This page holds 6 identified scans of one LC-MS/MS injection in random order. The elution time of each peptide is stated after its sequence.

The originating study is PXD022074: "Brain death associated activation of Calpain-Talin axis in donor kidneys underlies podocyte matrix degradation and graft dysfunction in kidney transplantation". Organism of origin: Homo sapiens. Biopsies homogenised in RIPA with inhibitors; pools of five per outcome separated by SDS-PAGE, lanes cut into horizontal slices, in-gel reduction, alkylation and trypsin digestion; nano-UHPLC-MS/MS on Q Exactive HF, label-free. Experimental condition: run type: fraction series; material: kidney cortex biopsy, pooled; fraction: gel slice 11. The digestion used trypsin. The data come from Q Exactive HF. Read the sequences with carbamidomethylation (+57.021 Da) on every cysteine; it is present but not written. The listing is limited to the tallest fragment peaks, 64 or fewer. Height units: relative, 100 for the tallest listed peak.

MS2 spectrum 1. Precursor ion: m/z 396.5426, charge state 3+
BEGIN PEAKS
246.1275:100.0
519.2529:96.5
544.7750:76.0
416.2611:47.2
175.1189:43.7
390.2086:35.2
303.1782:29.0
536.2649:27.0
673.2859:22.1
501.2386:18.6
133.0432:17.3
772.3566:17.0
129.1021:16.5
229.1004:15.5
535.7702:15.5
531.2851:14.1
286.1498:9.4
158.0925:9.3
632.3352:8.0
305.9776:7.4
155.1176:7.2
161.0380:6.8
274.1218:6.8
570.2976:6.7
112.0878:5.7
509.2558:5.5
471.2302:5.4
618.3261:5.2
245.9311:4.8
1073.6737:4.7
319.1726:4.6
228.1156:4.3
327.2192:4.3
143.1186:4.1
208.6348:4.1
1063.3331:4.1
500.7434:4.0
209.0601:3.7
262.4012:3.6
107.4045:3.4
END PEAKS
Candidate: VARENSDLQR, probability 0.99
Fragment matches:
BEGIN PEAKS
246.1275:100.0 [unassigned]
519.2529:96.5 [unassigned]
544.7750:76.0 [y9(2+)]
416.2611:47.2 [y3]
175.1189:43.7 [y1]
390.2086:35.2 [unassigned]
303.1782:29.0 [y2]
536.2649:27.0 [y9-17(2+)]
673.2859:22.1 [unassigned]
501.2386:18.6 [unassigned]
133.0432:17.3 [unassigned]
772.3566:17.0 [b7]
129.1021:16.5 [unassigned]
229.1004:15.5 [unassigned]
535.7702:15.5 [y9-18(2+)]
531.2851:14.1 [y4]
286.1498:9.4 [y2-17]
158.0925:9.3 [y1-17]
632.3352:8.0 [unassigned]
305.9776:7.4 [unassigned]
155.1176:7.2 [unassigned]
161.0380:6.8 [unassigned]
274.1218:6.8 [unassigned]
570.2976:6.7 [b5]
112.0878:5.7 [imm R-17]
509.2558:5.5 [y8(2+)]
471.2302:5.4 [internal-AREN]
618.3261:5.2 [y5]
245.9311:4.8 [unassigned]
1073.6737:4.7 [unassigned]
319.1726:4.6 [unassigned]
228.1156:4.3 [unassigned]
327.2192:4.3 [b3]
143.1186:4.1 [a2]
208.6348:4.1 [y3(2+)]
1063.3331:4.1 [unassigned]
500.7434:4.0 [y8-17(2+)]
209.0601:3.7 [unassigned]
262.4012:3.6 [unassigned]
107.4045:3.4 [unassigned]
END PEAKS
RT (min): 21.0

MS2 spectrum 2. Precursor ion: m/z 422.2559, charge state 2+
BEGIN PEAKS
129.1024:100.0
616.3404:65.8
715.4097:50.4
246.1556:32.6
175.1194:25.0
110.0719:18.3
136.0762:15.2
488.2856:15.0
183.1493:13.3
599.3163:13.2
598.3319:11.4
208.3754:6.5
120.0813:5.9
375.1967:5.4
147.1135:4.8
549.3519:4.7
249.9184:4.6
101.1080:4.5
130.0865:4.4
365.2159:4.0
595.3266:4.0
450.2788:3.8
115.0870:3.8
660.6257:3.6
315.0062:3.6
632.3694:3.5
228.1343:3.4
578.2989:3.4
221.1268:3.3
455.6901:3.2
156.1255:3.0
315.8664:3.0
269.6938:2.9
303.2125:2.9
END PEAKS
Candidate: KVQLEAR, probability 0.99
Fragment matches:
BEGIN PEAKS
129.1024:100.0 [unassigned]
616.3404:65.8 [y5]
715.4097:50.4 [y6]
246.1556:32.6 [y2]
175.1194:25.0 [y1]
110.0719:18.3 [unassigned]
136.0762:15.2 [unassigned]
488.2856:15.0 [y4]
183.1493:13.3 [unassigned]
599.3163:13.2 [y5-17]
598.3319:11.4 [y5-18]
208.3754:6.5 [unassigned]
120.0813:5.9 [unassigned]
375.1967:5.4 [y3]
147.1135:4.8 [unassigned]
549.3519:4.7 [unassigned]
249.9184:4.6 [unassigned]
101.1080:4.5 [a1]
130.0865:4.4 [unassigned]
365.2159:4.0 [unassigned]
595.3266:4.0 [unassigned]
450.2788:3.8 [unassigned]
115.0870:3.8 [unassigned]
660.6257:3.6 [unassigned]
315.0062:3.6 [unassigned]
632.3694:3.5 [unassigned]
228.1343:3.4 [internal-VQ]
578.2989:3.4 [unassigned]
221.1268:3.3 [unassigned]
455.6901:3.2 [unassigned]
156.1255:3.0 [unassigned]
315.8664:3.0 [unassigned]
269.6938:2.9 [unassigned]
303.2125:2.9 [unassigned]
END PEAKS
RT (min): 22.7

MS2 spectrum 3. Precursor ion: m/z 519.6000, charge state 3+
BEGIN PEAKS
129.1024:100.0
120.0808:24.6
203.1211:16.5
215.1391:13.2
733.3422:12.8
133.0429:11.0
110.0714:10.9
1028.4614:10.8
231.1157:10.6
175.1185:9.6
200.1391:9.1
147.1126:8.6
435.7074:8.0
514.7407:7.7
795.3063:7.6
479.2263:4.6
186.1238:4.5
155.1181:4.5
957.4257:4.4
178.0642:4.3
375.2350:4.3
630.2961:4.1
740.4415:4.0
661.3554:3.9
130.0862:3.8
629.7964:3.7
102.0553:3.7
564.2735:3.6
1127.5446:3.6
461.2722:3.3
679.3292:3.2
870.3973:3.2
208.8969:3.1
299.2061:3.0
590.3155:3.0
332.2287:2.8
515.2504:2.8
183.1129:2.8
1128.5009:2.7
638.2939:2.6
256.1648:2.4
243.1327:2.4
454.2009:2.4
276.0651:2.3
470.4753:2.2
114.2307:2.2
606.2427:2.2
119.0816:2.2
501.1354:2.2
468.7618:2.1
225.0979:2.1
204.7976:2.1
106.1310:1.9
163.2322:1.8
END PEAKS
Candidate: AKVMVASHNEDTVR, probability 0.99
Fragment matches:
BEGIN PEAKS
129.1024:100.0 [unassigned]
120.0808:24.6 [unassigned]
203.1211:16.5 [unassigned]
215.1391:13.2 [unassigned]
733.3422:12.8 [y6]
133.0429:11.0 [unassigned]
110.0714:10.9 [imm H]
1028.4614:10.8 [y9]
231.1157:10.6 [unassigned]
175.1185:9.6 [y1]
200.1391:9.1 [b2]
147.1126:8.6 [unassigned]
435.7074:8.0 [y7(2+)]
514.7407:7.7 [y9(2+)]
795.3063:7.6 [unassigned]
479.2263:4.6 [y8(2+)]
186.1238:4.5 [unassigned]
155.1181:4.5 [unassigned]
957.4257:4.4 [y8]
178.0642:4.3 [unassigned]
375.2350:4.3 [y3]
630.2961:4.1 [y11(2+) M+1]
740.4415:4.0 [unassigned]
661.3554:3.9 [unassigned]
130.0862:3.8 [unassigned]
629.7964:3.7 [y11(2+)]
102.0553:3.7 [imm E]
564.2735:3.6 [y10(2+)]
1127.5446:3.6 [y10]
461.2722:3.3 [unassigned]
679.3292:3.2 [y12(2+)]
870.3973:3.2 [y7]
208.8969:3.1 [unassigned]
299.2061:3.0 [b3]
590.3155:3.0 [unassigned]
332.2287:2.8 [unassigned]
515.2504:2.8 [unassigned]
183.1129:2.8 [b2-17]
1128.5009:2.7 [unassigned]
638.2939:2.6 [unassigned]
256.1648:2.4 [unassigned]
243.1327:2.4 [unassigned]
454.2009:2.4 [unassigned]
276.0651:2.3 [unassigned]
470.4753:2.2 [unassigned]
114.2307:2.2 [unassigned]
606.2427:2.2 [unassigned]
119.0816:2.2 [unassigned]
501.1354:2.2 [unassigned]
468.7618:2.1 [unassigned]
225.0979:2.1 [unassigned]
204.7976:2.1 [unassigned]
106.1310:1.9 [unassigned]
163.2322:1.8 [unassigned]
END PEAKS
RT (min): 24.4

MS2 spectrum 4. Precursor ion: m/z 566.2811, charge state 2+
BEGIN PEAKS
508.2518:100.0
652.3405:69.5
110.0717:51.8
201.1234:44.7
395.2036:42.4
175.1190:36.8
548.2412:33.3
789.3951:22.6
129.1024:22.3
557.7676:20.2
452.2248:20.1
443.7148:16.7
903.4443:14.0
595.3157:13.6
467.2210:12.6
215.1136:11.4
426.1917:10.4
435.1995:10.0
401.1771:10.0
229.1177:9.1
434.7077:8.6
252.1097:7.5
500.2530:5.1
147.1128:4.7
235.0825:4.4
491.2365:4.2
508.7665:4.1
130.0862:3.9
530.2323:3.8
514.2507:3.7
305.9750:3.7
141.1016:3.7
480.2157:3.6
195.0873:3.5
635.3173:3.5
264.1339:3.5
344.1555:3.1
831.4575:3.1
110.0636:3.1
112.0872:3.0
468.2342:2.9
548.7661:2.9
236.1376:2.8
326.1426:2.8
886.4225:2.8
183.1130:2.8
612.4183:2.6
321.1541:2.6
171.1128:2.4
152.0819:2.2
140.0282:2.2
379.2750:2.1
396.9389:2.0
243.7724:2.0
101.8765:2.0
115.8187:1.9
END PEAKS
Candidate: DLNHGKYER, probability 0.99
Fragment matches:
BEGIN PEAKS
508.2518:100.0 [unassigned]
652.3405:69.5 [y5]
110.0717:51.8 [imm H]
201.1234:44.7 [a2]
395.2036:42.4 [y6(2+)]
175.1190:36.8 [y1]
548.2412:33.3 [unassigned]
789.3951:22.6 [y6]
129.1024:22.3 [unassigned]
557.7676:20.2 [prec-17(2+)]
452.2248:20.1 [y7(2+)]
443.7148:16.7 [y7-17(2+)]
903.4443:14.0 [y7]
595.3157:13.6 [y4]
467.2210:12.6 [y3]
215.1136:11.4 [unassigned]
426.1917:10.4 [unassigned]
435.1995:10.0 [unassigned]
401.1771:10.0 [unassigned]
229.1177:9.1 [b2]
434.7077:8.6 [unassigned]
252.1097:7.5 [internal-NH]
500.2530:5.1 [y8-17(2+)]
147.1128:4.7 [unassigned]
235.0825:4.4 [unassigned]
491.2365:4.2 [unassigned]
508.7665:4.1 [y8(2+)]
130.0862:3.9 [unassigned]
530.2323:3.8 [unassigned]
514.2507:3.7 [unassigned]
305.9750:3.7 [unassigned]
141.1016:3.7 [unassigned]
480.2157:3.6 [b4]
195.0873:3.5 [internal-HG]
635.3173:3.5 [y5-17]
264.1339:3.5 [unassigned]
344.1555:3.1 [unassigned]
831.4575:3.1 [unassigned]
110.0636:3.1 [unassigned]
112.0872:3.0 [imm R-17]
468.2342:2.9 [unassigned]
548.7661:2.9 [unassigned]
236.1376:2.8 [unassigned]
326.1426:2.8 [unassigned]
886.4225:2.8 [y7-17]
183.1130:2.8 [unassigned]
612.4183:2.6 [unassigned]
321.1541:2.6 [unassigned]
171.1128:2.4 [unassigned]
152.0819:2.2 [unassigned]
140.0282:2.2 [unassigned]
379.2750:2.1 [unassigned]
396.9389:2.0 [unassigned]
243.7724:2.0 [unassigned]
101.8765:2.0 [unassigned]
115.8187:1.9 [unassigned]
END PEAKS
RT (min): 20.8

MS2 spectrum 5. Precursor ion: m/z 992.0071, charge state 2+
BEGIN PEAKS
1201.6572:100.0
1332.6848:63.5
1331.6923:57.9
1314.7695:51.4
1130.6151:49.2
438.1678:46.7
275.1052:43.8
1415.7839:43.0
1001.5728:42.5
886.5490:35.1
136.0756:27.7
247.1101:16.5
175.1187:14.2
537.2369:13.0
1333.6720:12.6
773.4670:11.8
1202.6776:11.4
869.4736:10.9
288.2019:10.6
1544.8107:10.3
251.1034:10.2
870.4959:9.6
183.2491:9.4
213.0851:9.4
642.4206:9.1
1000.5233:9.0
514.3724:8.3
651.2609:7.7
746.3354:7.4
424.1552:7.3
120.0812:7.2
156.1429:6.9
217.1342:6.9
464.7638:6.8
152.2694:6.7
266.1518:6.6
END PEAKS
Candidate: YSSTETLAEDLMQLLIR, probability 0.99
Fragment matches:
BEGIN PEAKS
1201.6572:100.0 [y10]
1332.6848:63.5 [unassigned]
1331.6923:57.9 [unassigned]
1314.7695:51.4 [unassigned]
1130.6151:49.2 [y9]
438.1678:46.7 [unassigned]
275.1052:43.8 [unassigned]
1415.7839:43.0 [y12]
1001.5728:42.5 [y8]
886.5490:35.1 [y7]
136.0756:27.7 [imm Y]
247.1101:16.5 [unassigned]
175.1187:14.2 [y1]
537.2369:13.0 [unassigned]
1333.6720:12.6 [unassigned]
773.4670:11.8 [y6]
1202.6776:11.4 [unassigned]
869.4736:10.9 [unassigned]
288.2019:10.6 [y2]
1544.8107:10.3 [y13]
251.1034:10.2 [b2]
870.4959:9.6 [unassigned]
183.2491:9.4 [unassigned]
213.0851:9.4 [unassigned]
642.4206:9.1 [y5]
1000.5233:9.0 [unassigned]
514.3724:8.3 [y4]
651.2609:7.7 [b6-18]
746.3354:7.4 [unassigned]
424.1552:7.3 [unassigned]
120.0812:7.2 [unassigned]
156.1429:6.9 [unassigned]
217.1342:6.9 [unassigned]
464.7638:6.8 [unassigned]
152.2694:6.7 [unassigned]
266.1518:6.6 [unassigned]
END PEAKS
RT (min): 79.0

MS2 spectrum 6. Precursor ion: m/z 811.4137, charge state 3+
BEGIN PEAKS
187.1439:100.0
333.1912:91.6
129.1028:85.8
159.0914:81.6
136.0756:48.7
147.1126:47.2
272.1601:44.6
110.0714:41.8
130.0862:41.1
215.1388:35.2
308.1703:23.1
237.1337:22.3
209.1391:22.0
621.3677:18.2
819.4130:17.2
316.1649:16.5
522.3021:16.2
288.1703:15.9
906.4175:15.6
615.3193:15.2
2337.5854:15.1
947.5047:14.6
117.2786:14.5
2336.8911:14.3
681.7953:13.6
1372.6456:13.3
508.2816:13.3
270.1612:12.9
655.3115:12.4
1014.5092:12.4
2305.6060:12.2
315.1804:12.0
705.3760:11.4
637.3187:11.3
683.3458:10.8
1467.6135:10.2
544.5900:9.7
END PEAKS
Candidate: TIGLHVTEYEDNLKNSWVWK, probability 0.99
Fragment matches:
BEGIN PEAKS
187.1439:100.0 [a2]
333.1912:91.6 [y2]
129.1028:85.8 [y1-18]
159.0914:81.6 [imm W]
136.0756:48.7 [imm Y]
147.1126:47.2 [y1]
272.1601:44.6 [b3]
110.0714:41.8 [imm H]
130.0862:41.1 [y1-17]
215.1388:35.2 [b2]
308.1703:23.1 [internal-GLH]
237.1337:22.3 [internal-HV]
209.1391:22.0 [internal-HV-28]
621.3677:18.2 [b6]
819.4130:17.2 [y6]
316.1649:16.5 [y2-17]
522.3021:16.2 [b5]
288.1703:15.9 [unassigned]
906.4175:15.6 [unassigned]
615.3193:15.2 [unassigned]
2337.5854:15.1 [unassigned]
947.5047:14.6 [y7]
117.2786:14.5 [unassigned]
2336.8911:14.3 [unassigned]
681.7953:13.6 [unassigned]
1372.6456:13.3 [b12]
508.2816:13.3 [unassigned]
270.1612:12.9 [unassigned]
655.3115:12.4 [unassigned]
1014.5092:12.4 [b9]
2305.6060:12.2 [unassigned]
315.1804:12.0 [y2-18]
705.3760:11.4 [y5]
637.3187:11.3 [unassigned]
683.3458:10.8 [unassigned]
1467.6135:10.2 [unassigned]
544.5900:9.7 [unassigned]
END PEAKS
RT (min): 59.0